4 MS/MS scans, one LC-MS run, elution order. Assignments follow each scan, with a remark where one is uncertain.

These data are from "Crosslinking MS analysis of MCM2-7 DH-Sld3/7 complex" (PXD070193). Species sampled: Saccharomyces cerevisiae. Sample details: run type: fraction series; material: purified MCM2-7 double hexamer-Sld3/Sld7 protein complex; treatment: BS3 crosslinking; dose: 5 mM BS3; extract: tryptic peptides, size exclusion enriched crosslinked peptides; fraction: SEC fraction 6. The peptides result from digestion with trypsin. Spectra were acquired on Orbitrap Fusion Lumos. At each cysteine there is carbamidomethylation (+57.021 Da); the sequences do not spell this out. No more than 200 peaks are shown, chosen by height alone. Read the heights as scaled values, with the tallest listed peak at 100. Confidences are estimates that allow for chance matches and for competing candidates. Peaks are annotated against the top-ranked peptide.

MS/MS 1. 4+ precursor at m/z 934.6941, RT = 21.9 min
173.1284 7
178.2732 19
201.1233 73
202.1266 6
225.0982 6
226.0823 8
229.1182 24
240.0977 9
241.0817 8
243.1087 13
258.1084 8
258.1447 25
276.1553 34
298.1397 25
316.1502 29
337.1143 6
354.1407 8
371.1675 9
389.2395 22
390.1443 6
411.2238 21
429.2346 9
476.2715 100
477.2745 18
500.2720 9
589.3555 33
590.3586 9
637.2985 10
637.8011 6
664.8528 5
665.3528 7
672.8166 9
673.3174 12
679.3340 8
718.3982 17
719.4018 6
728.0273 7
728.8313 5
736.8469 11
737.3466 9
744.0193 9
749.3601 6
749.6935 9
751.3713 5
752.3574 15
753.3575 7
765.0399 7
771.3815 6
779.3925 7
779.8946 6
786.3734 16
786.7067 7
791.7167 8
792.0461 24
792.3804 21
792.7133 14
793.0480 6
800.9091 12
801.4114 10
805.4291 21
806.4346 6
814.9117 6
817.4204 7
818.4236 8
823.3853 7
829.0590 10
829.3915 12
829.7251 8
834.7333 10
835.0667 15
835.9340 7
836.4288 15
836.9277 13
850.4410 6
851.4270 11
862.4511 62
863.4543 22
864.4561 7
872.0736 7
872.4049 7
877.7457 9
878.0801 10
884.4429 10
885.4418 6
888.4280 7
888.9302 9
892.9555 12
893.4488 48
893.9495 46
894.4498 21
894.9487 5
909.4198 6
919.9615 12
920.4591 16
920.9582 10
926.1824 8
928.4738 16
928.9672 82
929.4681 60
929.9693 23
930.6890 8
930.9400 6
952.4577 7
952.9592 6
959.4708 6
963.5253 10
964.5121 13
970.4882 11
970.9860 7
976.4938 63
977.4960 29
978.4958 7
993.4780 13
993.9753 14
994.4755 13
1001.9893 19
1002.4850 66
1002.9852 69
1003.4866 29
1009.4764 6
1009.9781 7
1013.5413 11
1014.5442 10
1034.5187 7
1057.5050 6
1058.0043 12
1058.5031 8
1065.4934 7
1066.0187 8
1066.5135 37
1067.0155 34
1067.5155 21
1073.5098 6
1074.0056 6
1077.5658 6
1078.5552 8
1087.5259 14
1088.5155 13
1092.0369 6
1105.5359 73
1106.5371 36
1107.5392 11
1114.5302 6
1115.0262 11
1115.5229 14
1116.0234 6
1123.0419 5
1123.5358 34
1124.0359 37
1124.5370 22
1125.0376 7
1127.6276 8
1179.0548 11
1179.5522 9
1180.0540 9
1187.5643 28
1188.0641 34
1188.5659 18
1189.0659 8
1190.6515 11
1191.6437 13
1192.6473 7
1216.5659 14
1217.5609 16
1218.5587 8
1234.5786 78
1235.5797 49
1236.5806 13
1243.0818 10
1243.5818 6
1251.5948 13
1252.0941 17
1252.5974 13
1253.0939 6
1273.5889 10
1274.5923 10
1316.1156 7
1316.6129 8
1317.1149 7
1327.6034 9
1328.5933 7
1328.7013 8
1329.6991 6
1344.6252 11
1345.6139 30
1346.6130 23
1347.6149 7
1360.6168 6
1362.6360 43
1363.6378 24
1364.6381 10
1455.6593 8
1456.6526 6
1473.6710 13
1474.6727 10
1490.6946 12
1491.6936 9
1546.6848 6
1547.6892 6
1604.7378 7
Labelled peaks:
y2 +EK	276.16
y3 +I	389.24
y4 +S	476.27
y5 +I	589.36
y6 +E	718.40
y7 +S	805.43
y8 +G	862.45
y9 +N	976.49
y10 +E	1105.54
y11 +E	1234.58
y12 +Q	1362.64
y13 +Q	1490.69
y14 +N	1604.74
b2 +DI	229.12
b3 +S	316.15
b4 +I	429.23
b5 +A	500.27
b7 +N[Deamidated]H	752.36
b8 +V	851.43
b9 +I	964.51
b10 +N	1078.56
b11 +I	1191.64
b12 +H	1328.70
b12^2	664.85
b15^2 +TGN	800.91
b16^2 +A	836.43
b17^2 +N	893.45
b18^2 +A	928.97
b19^2 +M[Oxidation]	1002.49
b20^2 +Q	1066.51
b21^2 +N	1123.54
b21^3	749.36
b22^2 +Q	1187.56
b22^3	792.05
b23^2 +Q	1251.59
b23^3	834.73
b24^2 +E	1316.12
b24^3	877.75
y2-H2O	258.14
y9-NH3	959.47
y10-H2O	1087.53
y10-NH3	1088.52
y11-H2O	1216.57
y11-NH3	1217.56
y12-H2O	1344.63
y12-NH3	1345.61
y12-H2O^2	672.82
y13-NH3	1473.67
y13-H2O^2	736.85
b3-H2O	298.14
b4-H2O	411.22
b17-H2O^2	884.44
b18-H2O^2	919.96
b18-NH3^2	920.46
b19-H2O^2	993.48
b20-H2O^2	1057.51
b20-NH3^2	1058.00
b21-H2O^2	1114.53
b21-NH3^2	1115.03
b22-NH3^2	1179.05
b23-NH3^2	1243.08
a2	201.12
internal QE-H2O	240.10
internal QN	243.11
internal QE	258.11
internal QNQ	371.17
internal M[Oxidation]QN	390.14
a2 M+1	202.13
y4 M+1	477.27
y5 M+1	590.36
b12^2 M+1	665.35
y12-H2O^2 M+1	673.32
y6 M+1	719.40
y13-H2O^2 M+1	737.35
b21^3 M+1	749.69
b7 M+1	753.36
b22^3 M+1	792.38
b22^3 M+2	792.71
b22^3 M+3	793.05
b15^2 M+1	801.41
y7 M+1	806.43
b23^3 M+1	835.07
b16^2 M+1	836.93
y8 M+1	863.45
y8 M+2	864.46
b24^3 M+1	878.08
b17^2 M+1	893.95
b17^2 M+2	894.45
b17^2 M+3	894.95
b18-NH3^2 M+1	920.96
b18^2 M+1	929.47
b18^2 M+2	929.97
y9 M+1	977.50
y9 M+2	978.50
b19-H2O^2 M+1	993.98
b19-H2O^2 M+2	994.48
b19^2 M+1	1002.99
b19^2 M+2	1003.49
b20-NH3^2 M+1	1058.50
b20^2 M+1	1067.02
b20^2 M+2	1067.52
y10 M+1	1106.54
y10 M+2	1107.54
b21-NH3^2 M+1	1115.52
b21-NH3^2 M+2	1116.02
b21^2 M+1	1124.04
b21^2 M+2	1124.54
b21^2 M+3	1125.04
b22-NH3^2 M+1	1179.55
b22-NH3^2 M+2	1180.05
b22^2 M+1	1188.06
b22^2 M+2	1188.57
b22^2 M+3	1189.07
b11 M+1	1192.65
y11-NH3 M+1	1218.56
y11 M+1	1235.58
y11 M+2	1236.58
b23-NH3^2 M+1	1243.58
b23^2 M+1	1252.09
b23^2 M+2	1252.60
b23^2 M+3	1253.09
b24^2 M+1	1316.61
b24^2 M+2	1317.11
b12 M+1	1329.70
y12-NH3 M+1	1346.61
y12-NH3 M+2	1347.61
y12 M+1	1363.64
y12 M+2	1364.64
y13-NH3 M+1	1474.67
y13 M+1	1491.69
Suggested sequence: DISIAN[Deamidated]HVINIHTGNANAM[Oxidation]QNQQEENGSEISIEK (good)

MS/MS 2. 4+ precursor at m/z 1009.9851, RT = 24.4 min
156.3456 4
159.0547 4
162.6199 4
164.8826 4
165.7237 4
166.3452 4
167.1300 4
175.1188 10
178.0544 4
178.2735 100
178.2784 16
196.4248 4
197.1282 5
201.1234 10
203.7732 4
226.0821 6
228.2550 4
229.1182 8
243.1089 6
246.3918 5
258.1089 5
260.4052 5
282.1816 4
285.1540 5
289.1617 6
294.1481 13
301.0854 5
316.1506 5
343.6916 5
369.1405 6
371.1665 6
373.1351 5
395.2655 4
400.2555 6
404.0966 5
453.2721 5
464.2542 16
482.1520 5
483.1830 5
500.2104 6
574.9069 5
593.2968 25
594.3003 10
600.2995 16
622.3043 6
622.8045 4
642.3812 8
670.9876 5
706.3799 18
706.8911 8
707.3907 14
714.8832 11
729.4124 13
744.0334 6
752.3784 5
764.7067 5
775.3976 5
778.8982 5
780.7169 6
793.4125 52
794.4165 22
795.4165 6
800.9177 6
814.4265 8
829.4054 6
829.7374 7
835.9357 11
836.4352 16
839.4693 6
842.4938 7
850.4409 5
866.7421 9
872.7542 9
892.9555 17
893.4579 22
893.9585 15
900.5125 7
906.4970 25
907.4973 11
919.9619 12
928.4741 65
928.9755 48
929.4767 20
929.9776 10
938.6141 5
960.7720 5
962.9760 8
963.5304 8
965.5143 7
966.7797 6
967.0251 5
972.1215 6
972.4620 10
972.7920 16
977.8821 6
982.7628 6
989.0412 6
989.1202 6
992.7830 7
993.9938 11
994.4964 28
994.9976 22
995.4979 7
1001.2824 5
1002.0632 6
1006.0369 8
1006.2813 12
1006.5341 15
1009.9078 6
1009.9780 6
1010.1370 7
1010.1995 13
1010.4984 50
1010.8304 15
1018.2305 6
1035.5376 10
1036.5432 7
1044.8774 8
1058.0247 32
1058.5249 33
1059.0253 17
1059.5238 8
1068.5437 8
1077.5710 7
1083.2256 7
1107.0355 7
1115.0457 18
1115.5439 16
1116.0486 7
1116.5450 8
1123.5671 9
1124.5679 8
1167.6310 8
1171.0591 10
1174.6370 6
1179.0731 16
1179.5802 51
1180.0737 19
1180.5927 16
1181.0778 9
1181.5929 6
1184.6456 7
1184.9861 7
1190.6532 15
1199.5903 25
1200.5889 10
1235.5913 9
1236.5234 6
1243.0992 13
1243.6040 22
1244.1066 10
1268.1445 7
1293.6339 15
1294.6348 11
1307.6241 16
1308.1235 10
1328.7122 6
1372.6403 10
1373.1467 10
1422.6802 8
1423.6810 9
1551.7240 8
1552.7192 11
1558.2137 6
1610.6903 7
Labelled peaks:
y2 +M[Oxidation]K	294.15
y3 +K[Acetyl]	464.25
y4 +E	593.30
y5 +I	706.38
y6 +S	793.41
y7 +I	906.50
y8 +E	1035.54
y11 +NGS	1293.63
y12 +E	1422.68
y13 +E	1551.72
b2 +DI	229.12
b3 +S	316.15
b8	850.44
b9 +I	963.53
b10 +N	1077.57
b11 +I	1190.65
b13^2 +HT	714.88
b16^2 +GNA	835.94
b17^2 +N	892.96
b18^2 +A	928.47
b19^2 +M	993.99
b20^2 +Q	1058.02
b21^2 +N	1115.05
b22^2 +Q	1179.07
b23^2 +Q	1243.10
b24^2 +E	1307.62
b27^3 +ENG	972.12
y3-CH4SO	400.26
y5-CH4SO	642.38
y6-CH4SO	729.41
y6-H2O	775.40
y7-CH4SO	842.49
b18-NH3^2	919.96
a2	201.12
internal QN	243.11
internal QE	258.11
internal QNQ	371.17
internal EEN	373.14
internal NQQE	500.21
y4 M+1	594.30
y6 M+1	794.42
y6 M+2	795.42
b16^2 M+1	836.44
b17^2 M+1	893.46
b17^2 M+2	893.96
y7 M+1	907.50
b18^2 M+1	928.98
b18^2 M+2	929.48
b18^2 M+3	929.98
b27^3 M+1	972.46
b27^3 M+2	972.79
b19^2 M+1	994.50
b19^2 M+2	995.00
b19^2 M+3	995.50
y8 M+1	1036.54
b20^2 M+1	1058.52
b20^2 M+2	1059.03
b20^2 M+3	1059.52
b21^2 M+1	1115.54
b21^2 M+2	1116.05
b21^2 M+3	1116.55
b22^2 M+1	1179.58
b22^2 M+2	1180.07
b23^2 M+1	1243.60
b23^2 M+2	1244.11
y11 M+1	1294.63
b24^2 M+1	1308.12
y12 M+1	1423.68
y13 M+1	1552.72
Suggested sequence: DISIANHVINIHTGNANAMQNQQEENGSEISIEK[Acetyl]M[Oxidation]K selected as M+1 (firm)

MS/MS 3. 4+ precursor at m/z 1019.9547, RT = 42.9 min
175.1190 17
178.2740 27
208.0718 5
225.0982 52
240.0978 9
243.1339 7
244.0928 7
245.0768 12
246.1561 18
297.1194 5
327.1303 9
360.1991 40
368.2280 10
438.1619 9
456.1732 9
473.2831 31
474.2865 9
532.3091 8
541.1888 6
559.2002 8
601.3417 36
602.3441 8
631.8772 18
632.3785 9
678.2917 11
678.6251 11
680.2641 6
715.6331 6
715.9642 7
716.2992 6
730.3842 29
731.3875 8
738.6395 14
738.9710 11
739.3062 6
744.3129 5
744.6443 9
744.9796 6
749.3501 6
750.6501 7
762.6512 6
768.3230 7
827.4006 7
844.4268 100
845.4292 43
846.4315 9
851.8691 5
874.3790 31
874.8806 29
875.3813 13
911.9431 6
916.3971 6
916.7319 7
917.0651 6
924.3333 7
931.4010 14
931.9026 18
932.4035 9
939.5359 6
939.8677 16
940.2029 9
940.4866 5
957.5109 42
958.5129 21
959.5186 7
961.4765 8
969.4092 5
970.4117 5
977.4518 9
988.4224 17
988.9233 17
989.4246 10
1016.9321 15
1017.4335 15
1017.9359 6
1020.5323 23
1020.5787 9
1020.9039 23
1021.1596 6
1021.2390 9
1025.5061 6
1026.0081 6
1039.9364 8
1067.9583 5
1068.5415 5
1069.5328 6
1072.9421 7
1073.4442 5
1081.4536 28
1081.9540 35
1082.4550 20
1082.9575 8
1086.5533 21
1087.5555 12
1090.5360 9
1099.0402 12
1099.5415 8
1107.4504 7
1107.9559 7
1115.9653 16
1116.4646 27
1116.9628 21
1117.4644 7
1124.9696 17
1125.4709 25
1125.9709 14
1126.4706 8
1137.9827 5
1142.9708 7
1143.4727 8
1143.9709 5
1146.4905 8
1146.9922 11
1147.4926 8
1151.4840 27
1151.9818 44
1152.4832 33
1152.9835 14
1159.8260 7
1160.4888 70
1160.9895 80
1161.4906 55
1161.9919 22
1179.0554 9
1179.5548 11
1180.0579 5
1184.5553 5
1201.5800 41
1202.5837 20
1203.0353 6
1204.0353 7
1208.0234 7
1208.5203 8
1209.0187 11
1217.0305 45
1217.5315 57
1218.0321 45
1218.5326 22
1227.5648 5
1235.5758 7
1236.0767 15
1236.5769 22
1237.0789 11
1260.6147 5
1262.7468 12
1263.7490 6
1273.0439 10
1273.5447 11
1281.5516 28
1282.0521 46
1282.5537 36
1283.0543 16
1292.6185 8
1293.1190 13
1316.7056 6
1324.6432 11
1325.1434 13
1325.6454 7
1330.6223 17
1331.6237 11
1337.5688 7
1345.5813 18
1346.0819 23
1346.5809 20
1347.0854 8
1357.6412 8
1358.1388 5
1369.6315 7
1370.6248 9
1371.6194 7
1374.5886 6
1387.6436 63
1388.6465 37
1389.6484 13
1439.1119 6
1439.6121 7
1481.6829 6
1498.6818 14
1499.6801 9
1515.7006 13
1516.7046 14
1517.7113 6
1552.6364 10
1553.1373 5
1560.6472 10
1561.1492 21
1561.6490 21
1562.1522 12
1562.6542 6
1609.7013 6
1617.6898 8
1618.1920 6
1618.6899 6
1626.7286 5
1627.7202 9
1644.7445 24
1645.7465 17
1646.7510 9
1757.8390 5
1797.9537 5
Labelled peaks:
y1 +R	175.12
y2 +A	246.16
y3 +N	360.20
y4 +L	473.28
y5 +Q	601.34
y6 +E	730.38
y7 +N	844.43
y8 +I	957.51
y9 +E	1086.55
y10 +D	1201.58
y11 +E	1330.62
y12 +G	1387.64
y13 +Q	1515.70
y14 +E	1644.74
y15 +I	1757.84
b2 +SH	225.10
b6	680.26
b8 +ED	924.33
b15^2	874.38
b16^2 +N	931.40
b17^2 +N	988.42
b18^2 +G	1016.93
b18^3	678.29
b19^2 +E	1081.45
b20^2 +S	1124.97
b21^2 +A	1160.49
b22^2 +I	1217.03
b23^2 +E	1281.55
b24^2 +Q	1345.58
b25^3 +G	916.40
b28^2 +EDE	1560.65
y7-NH3	827.40
y8-NH3	940.49
y9-H2O	1068.54
y9-NH3	1069.53
y10-NH3	1184.56
y12-H2O	1369.63
y12-NH3	1370.62
y13-NH3	1498.68
y13-H2O^2	749.35
y14-H2O	1626.73
y14-NH3	1627.72
b19-NH3^2	1072.94
b20-H2O^2	1115.97
b21-H2O^2	1151.48
b21-NH3^2	1151.98
b22-H2O^2	1208.02
b23-NH3^2	1273.04
internal EL	243.13
internal EN	244.09
internal DE	245.08
internal PEND	456.17
y4 M+1	474.29
y5 M+1	602.34
b18^3 M+1	678.63
y6 M+1	731.39
y7 M+1	845.43
y7 M+2	846.43
b15^2 M+1	874.88
b15^2 M+2	875.38
b25^3 M+1	916.73
b25^3 M+2	917.07
b16^2 M+1	931.90
b16^2 M+2	932.40
y8 M+1	958.51
y8 M+2	959.52
b17^2 M+1	988.92
b17^2 M+2	989.42
b18^2 M+1	1017.43
b18^2 M+2	1017.94
b19-NH3^2 M+1	1073.44
b19^2 M+1	1081.95
b19^2 M+2	1082.46
b19^2 M+3	1082.96
y9 M+1	1087.56
b20-H2O^2 M+1	1116.46
b20-H2O^2 M+2	1116.96
b20-H2O^2 M+3	1117.46
b20^2 M+1	1125.47
b20^2 M+2	1125.97
b20^2 M+3	1126.47
b21-NH3^2 M+1	1152.48
b21-NH3^2 M+2	1152.98
b21^2 M+1	1160.99
b21^2 M+2	1161.49
b21^2 M+3	1161.99
y10 M+1	1202.58
b22-H2O^2 M+1	1208.52
b22-H2O^2 M+2	1209.02
b22^2 M+1	1217.53
b22^2 M+2	1218.03
b22^2 M+3	1218.53
b23-NH3^2 M+1	1273.54
b23^2 M+1	1282.05
b23^2 M+2	1282.55
b23^2 M+3	1283.05
y11 M+1	1331.62
b24^2 M+1	1346.08
b24^2 M+2	1346.58
b24^2 M+3	1347.09
y12-NH3 M+1	1371.62
y12 M+1	1388.65
y12 M+2	1389.65
y13-NH3 M+1	1499.68
y13 M+1	1516.70
y13 M+2	1517.71
b28^2 M+1	1561.15
b28^2 M+2	1561.65
b28^2 M+3	1562.15
y14 M+1	1645.75
y14 M+2	1646.75
Suggested sequence: SHPENDEDREGE[Dehydrated]ELKNNGESAIEQGEDEINEQLNAR (speculative); alternatively SHPENDEDREGEE[Dehydrated]LKNNGESAIEQGEDEINEQLNAR (speculative); alternatively SHPENDEDRE[Dehydrated]GEELKNNGESAIEQGEDEINEQLNAR (speculative)
Same sequence; the site is what is uncertain.

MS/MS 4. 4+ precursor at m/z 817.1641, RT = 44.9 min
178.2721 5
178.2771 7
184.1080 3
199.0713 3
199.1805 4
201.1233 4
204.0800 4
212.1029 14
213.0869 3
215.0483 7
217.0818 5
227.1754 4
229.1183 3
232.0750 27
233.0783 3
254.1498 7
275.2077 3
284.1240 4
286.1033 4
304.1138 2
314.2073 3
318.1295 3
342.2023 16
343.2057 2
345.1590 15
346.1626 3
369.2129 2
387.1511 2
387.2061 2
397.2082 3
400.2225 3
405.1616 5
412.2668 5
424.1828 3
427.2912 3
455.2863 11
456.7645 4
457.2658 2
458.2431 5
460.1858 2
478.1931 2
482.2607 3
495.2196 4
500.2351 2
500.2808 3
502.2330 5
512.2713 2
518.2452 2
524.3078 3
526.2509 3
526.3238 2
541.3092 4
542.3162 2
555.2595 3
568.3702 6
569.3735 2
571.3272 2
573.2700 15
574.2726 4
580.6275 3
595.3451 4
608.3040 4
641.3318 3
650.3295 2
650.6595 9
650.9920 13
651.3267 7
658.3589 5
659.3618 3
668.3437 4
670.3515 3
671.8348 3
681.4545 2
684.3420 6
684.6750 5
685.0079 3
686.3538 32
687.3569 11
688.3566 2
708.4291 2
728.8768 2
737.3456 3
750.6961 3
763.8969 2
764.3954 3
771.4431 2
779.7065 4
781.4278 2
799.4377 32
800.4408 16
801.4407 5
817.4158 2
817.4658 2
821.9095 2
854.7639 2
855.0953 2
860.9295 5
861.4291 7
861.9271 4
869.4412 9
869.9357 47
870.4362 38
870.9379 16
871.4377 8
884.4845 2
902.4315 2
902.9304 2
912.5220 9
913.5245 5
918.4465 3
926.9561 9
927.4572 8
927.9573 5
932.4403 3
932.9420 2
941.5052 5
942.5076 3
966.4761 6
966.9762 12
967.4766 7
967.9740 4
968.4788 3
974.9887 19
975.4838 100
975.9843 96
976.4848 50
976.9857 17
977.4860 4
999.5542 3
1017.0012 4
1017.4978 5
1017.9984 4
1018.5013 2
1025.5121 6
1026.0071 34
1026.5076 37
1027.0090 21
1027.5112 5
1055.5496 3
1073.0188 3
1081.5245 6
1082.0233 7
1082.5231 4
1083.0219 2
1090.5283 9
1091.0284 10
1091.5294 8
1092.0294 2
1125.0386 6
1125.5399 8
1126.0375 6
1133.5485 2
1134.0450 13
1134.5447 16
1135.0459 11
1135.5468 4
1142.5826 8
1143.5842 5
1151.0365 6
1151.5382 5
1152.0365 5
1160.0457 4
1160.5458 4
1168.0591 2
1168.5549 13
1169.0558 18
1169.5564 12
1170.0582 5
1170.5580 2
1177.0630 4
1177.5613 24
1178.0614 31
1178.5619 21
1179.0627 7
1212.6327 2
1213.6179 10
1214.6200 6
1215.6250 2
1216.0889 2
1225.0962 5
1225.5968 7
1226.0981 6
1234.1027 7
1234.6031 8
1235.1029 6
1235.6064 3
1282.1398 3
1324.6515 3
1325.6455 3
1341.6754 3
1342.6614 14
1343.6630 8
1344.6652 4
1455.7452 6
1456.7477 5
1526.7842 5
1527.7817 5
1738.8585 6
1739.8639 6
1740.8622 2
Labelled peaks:
y2 +KK	275.21
y3 +H	412.27
y4 +E	541.31
y5 +Q[Deamidated]	670.35
y7 +TI	884.48
y8 +G	941.51
y9 +N	1055.55
y10 +S	1142.58
y11 +A	1213.62
y12 +E	1342.66
y12^2	671.83
y13 +I	1455.75
y14 +A	1526.78
y14^2	763.90
y16 +PD	1738.86
y16^2	869.94
y17^2 +N	926.96
y18^2 +P	975.48
y18^3	650.66
y19^2 +T	1026.01
y19^3	684.34
y20^2 +E	1090.53
y21^2 +S	1134.05
y22^2 +S	1177.56
y23^2 +L	1234.10
b2 +AC	232.08
b3 +I	345.16
b4 +L	458.24
b5 +D	573.27
b6 +I	686.35
b7 +L	799.44
b8 +L	912.52
b9 +S	999.55
y12-H2O	1324.65
y12-NH3	1325.65
y16-H2O^2	860.93
y16-NH3^2	861.43
y17-NH3^2	918.45
y18-H2O^2	966.48
y18-NH3^2	966.98
y19-H2O^2	1017.00
y20-H2O^2	1081.52
y21-H2O^2	1125.04
y22-H2O^2	1168.55
y23-H2O^2	1225.10
y24-NH3^2	1282.14
b5-H2O	555.26
b6-H2O	668.34
b7-H2O	781.43
a2	204.08
a6	658.36
a7	771.44
internal PN-CO	184.11
internal SE-H2O	199.07
internal IL-CO	199.18
internal LS	201.12
internal PN	212.10
internal PD	213.09
internal SE	217.08
internal IL	227.18
internal LD	229.12
internal PDA	284.12
internal SSE-H2O	286.10
internal SSE	304.11
internal LLS	314.21
internal SET	318.13
internal ILD	342.20
internal CIL	387.21
internal PDAI	397.21
internal SSET	405.16
internal PNPD	424.18
internal ILLS	427.29
internal ILDI	455.29
internal PNPDA	495.22
internal CILD	502.23
internal PDAIE	526.25
internal PNPDAI	608.30
b2 M+1	233.08
internal ILD M+1	343.21
b3 M+1	346.16
y4 M+1	542.32
b5 M+1	574.27
y18^3 M+1	650.99
y18^3 M+2	651.33
a6 M+1	659.36
y19^3 M+1	684.68
y19^3 M+2	685.01
b6 M+1	687.36
b6 M+2	688.36
y14^2 M+1	764.40
b7 M+1	800.44
b7 M+2	801.44
y16-NH3^2 M+1	861.93
y16^2 M+1	870.44
y16^2 M+2	870.94
y16^2 M+3	871.44
b8 M+1	913.52
y17^2 M+1	927.46
y17^2 M+2	927.96
y8 M+1	942.51
y18-NH3^2 M+1	967.48
y18-NH3^2 M+2	967.97
y18-NH3^2 M+3	968.48
y18^2 M+1	975.98
y18^2 M+2	976.48
y18^2 M+3	976.99
y19-H2O^2 M+1	1017.50
y19-H2O^2 M+2	1018.00
y19-H2O^2 M+3	1018.50
y19^2 M+1	1026.51
y19^2 M+2	1027.01
y19^2 M+3	1027.51
y20-H2O^2 M+1	1082.02
y20-H2O^2 M+2	1082.52
y20-H2O^2 M+3	1083.02
y20^2 M+1	1091.03
y20^2 M+2	1091.53
y20^2 M+3	1092.03
y21-H2O^2 M+1	1125.54
y21-H2O^2 M+2	1126.04
y21^2 M+1	1134.54
y21^2 M+2	1135.05
y21^2 M+3	1135.55
y10 M+1	1143.58
y22-H2O^2 M+1	1169.06
y22-H2O^2 M+2	1169.56
y22-H2O^2 M+3	1170.06
y22^2 M+1	1178.06
y22^2 M+2	1178.56
y22^2 M+3	1179.06
y11 M+1	1214.62
y11 M+2	1215.63
y23-H2O^2 M+1	1225.60
y23-H2O^2 M+2	1226.10
y23^2 M+1	1234.60
y23^2 M+2	1235.10
y23^2 M+3	1235.61
y12 M+1	1343.66
y12 M+2	1344.67
y13 M+1	1456.75
y14 M+1	1527.78
y16 M+1	1739.86
y16 M+2	1740.86
Suggested sequence: ACILDILLSSETPNPDAIEASNGTIQ[Deamidated]EHKK (firm)